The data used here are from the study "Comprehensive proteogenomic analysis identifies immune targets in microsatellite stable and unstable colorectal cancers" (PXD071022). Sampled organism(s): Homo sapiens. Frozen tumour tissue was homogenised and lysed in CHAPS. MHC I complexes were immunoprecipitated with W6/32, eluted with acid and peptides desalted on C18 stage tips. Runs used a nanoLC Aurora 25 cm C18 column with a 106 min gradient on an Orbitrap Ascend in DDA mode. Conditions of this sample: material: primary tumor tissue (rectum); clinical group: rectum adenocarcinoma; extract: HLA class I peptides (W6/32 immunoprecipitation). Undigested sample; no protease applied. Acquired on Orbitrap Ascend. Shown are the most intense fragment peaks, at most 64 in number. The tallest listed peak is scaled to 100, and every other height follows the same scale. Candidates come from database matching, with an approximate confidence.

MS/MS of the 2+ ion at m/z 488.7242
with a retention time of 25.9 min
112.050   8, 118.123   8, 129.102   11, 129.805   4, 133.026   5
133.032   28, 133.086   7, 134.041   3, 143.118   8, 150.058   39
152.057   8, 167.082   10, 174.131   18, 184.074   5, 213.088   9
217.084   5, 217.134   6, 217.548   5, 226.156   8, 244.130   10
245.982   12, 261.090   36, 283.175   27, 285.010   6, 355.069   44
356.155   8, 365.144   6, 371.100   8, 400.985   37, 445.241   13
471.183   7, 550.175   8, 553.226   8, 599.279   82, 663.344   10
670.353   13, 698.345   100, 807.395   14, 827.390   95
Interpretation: KPSGNDVEM (confidence 0.99)
PTMs: none; Chemical formula: C39H65N11O16S; Calculated monoisotopic mass: 975.4331 Da; Bond coverage: 4 of 8; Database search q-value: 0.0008; Protein's organism: Homo sapiens; Measured neutral mass: 975.434 Da; Residues the ladder does not order: K1-P2, S3-D6
Ions assigned:
112.050   8 "?", 118.123   8 "?", 129.102   11 "?", 129.805   4 "?", 133.026   5 "?"
133.032   28 "?", 133.086   7 "?", 134.041   3 "?", 143.118   8 "?", 150.058   39 "y1"
152.057   8 "?", 167.082   10 "?", 174.131   18 "?", 184.074   5 "?", 213.088   9 "?"
217.084   5 "?", 217.134   6 "?", 217.548   5 "?", 226.156   8 "b2", 244.130   10 "?"
245.982   12 "?", 261.090   36 "y2-18", 283.175   27 "?", 285.010   6 "?", 355.069   44 "?"
356.155   8 "int PSGN", 365.144   6 "?", 371.100   8 "?", 400.985   37 "?", 445.241   13 "?"
471.183   7 "int PSGND", 550.175   8 "?", 553.226   8 "?", 599.279   82 "b6", 663.344   10 "?"
670.353   13 "a7", 698.345   100 "b7", 807.395   14 "?", 827.390   95 "b8"